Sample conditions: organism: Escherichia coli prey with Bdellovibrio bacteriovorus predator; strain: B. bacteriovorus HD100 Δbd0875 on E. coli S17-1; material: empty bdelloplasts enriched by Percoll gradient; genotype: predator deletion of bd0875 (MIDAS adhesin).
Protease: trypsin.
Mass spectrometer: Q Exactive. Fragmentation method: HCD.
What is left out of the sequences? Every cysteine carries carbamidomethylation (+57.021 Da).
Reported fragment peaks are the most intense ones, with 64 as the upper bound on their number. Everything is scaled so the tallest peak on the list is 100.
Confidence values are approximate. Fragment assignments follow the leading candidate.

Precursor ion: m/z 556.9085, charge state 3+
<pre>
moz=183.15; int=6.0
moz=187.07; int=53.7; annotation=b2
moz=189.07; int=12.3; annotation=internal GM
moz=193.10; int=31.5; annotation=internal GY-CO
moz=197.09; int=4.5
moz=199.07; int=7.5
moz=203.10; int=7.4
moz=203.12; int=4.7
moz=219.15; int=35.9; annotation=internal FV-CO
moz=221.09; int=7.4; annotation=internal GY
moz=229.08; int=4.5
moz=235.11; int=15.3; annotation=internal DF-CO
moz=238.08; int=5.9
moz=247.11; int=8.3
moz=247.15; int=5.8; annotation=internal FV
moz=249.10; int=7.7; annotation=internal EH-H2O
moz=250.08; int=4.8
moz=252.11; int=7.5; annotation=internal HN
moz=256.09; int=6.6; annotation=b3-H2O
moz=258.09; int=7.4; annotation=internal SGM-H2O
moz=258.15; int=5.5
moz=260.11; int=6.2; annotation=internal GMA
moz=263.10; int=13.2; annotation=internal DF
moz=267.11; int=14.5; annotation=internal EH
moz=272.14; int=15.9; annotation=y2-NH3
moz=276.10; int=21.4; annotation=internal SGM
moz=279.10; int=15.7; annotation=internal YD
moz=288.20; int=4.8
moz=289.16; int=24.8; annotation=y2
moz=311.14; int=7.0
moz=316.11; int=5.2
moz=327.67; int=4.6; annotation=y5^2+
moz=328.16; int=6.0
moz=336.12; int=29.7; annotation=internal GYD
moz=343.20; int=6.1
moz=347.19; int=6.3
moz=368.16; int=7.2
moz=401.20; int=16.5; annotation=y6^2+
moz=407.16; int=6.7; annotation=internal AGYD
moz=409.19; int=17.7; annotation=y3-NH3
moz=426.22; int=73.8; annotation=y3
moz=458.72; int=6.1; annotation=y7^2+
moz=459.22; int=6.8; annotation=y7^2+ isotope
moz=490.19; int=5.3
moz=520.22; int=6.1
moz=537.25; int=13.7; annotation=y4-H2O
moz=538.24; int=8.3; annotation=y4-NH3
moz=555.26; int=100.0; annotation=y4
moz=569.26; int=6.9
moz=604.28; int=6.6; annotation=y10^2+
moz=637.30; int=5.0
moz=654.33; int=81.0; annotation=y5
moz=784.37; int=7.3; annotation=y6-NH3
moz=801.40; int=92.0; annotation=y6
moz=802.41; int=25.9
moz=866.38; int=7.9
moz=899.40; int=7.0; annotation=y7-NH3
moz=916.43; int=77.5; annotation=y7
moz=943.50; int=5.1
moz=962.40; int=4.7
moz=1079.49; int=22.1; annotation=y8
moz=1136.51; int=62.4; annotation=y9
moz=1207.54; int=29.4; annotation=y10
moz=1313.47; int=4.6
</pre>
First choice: GESGMAGYDFVEHNR - 99%
Modified residues: none
Chemical formula: C70H101N21O25S
Cleavages seen: 10 of 14
Cleavage: one end was not made by the enzyme
Residues whose order the peaks leave open: G1-E2, S3-M5, N14-R15